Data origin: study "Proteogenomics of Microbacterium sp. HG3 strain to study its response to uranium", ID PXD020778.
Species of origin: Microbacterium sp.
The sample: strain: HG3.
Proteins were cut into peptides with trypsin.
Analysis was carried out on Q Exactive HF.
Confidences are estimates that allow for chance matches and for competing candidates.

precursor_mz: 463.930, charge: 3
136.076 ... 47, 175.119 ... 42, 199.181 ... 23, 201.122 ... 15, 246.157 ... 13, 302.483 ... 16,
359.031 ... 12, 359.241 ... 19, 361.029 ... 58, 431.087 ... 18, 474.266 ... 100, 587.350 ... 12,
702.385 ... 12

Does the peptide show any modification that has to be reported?
Negative.

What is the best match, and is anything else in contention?
LLGYLQDIDIAR, probability 0.99

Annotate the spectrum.
175.119 y1, 246.157 y2, 359.241 y3, 474.266 y4, 587.350 y5, 702.385 y6, 199.181 a2, 136.076 immonium Y

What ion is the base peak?
The signal at m/z 474.266 corresponds to y4, namely the last 4 residues (DIAR), charge 1+.

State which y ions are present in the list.
y1, y2, y3, y4, y5 and y6.

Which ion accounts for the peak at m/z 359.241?
The peak at m/z 359.241 comes from y3, that is, the last 3 residues (IAR), charge 1+.

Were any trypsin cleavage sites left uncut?
The peptide contains none.